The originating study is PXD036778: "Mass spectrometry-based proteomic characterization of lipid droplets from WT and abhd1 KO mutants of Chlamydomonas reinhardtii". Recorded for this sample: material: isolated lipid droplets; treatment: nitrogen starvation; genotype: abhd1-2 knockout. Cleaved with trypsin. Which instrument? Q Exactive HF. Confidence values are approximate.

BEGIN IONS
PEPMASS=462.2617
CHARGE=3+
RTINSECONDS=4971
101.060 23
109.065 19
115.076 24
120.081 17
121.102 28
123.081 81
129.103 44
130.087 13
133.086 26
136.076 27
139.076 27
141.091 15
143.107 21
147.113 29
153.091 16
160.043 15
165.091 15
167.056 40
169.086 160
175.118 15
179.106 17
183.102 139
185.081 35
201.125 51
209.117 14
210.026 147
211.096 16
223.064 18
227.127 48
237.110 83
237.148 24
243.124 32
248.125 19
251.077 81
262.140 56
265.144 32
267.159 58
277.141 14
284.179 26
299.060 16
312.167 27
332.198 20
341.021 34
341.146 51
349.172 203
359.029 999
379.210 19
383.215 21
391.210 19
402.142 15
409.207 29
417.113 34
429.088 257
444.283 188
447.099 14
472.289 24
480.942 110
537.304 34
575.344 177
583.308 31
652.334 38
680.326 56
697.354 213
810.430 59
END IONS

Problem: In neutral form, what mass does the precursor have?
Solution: With 1.00728 as the proton mass, (m/z − 1.00728) × 3 = 1383.763 Da.

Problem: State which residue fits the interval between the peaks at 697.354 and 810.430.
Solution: The residue matching the gap of 113.076 is leucine or isoleucine (L/I), residue mass 113.084.

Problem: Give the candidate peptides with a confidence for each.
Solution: {"DLKPENILLSDK": "99%"}

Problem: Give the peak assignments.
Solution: 129.103 is y1-H2O; 130.087 is y1-NH3; 147.113 is y1; 201.125 is a2; 262.140 is y2; 341.146 is int PEN; 349.172 is y3; 575.344 is y5; 583.308 is b5; 680.326 is b6-NH3; 697.354 is b6; 810.430 is b7

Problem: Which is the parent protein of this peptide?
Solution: Calcium-dependent protein kinase (CHLRE_13g571700v5, A8HSJ3), residues 190 to 201.

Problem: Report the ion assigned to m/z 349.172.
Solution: m/z: 349.172 | Ion: y3 | Description: the last 3 residues (SDK), charge 1+

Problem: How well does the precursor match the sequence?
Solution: That is an error of +1.7 ppm, since the calculated m/z is 462.2609.